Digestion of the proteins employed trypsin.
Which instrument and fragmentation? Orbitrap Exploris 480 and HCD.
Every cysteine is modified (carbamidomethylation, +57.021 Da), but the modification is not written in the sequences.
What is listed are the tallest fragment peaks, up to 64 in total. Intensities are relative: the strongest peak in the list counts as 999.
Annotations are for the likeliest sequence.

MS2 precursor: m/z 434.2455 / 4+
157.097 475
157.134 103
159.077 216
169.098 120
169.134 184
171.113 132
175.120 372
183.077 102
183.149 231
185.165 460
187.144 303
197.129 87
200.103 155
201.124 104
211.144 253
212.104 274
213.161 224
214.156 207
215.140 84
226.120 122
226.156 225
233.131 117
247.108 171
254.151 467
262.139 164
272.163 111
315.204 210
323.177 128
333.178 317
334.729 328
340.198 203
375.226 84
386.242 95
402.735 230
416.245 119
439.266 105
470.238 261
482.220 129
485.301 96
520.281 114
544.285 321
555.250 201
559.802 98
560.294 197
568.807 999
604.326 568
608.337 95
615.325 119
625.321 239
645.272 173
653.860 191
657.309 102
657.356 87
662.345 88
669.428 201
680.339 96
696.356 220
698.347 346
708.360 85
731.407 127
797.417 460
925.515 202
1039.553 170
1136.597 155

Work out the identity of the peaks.
y_3 +GEK: 333.178
y_4 +H: 470.238
y_6 +EV: 698.347
y_7 +V: 797.417
y_8 +K: 925.515
y_9 +N: 1039.553
y_9²⁺: 520.281
y_10 +P: 1136.597
y_10²⁺: 568.807
y_11²⁺ +A: 604.326
y_12²⁺ +V: 653.860
b_2 +GV: 157.097
y_6-H2O: 680.339
y_10-H2O²⁺: 559.802
y_10-NH3²⁺: 560.294
int. GTI-H2O: 254.151
int. GTI: 272.163
int. PNK: 340.198
int. PNKV: 439.266

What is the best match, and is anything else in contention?
GVGTIVAPNKVEVHGEK (99%)

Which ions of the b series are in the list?
b2.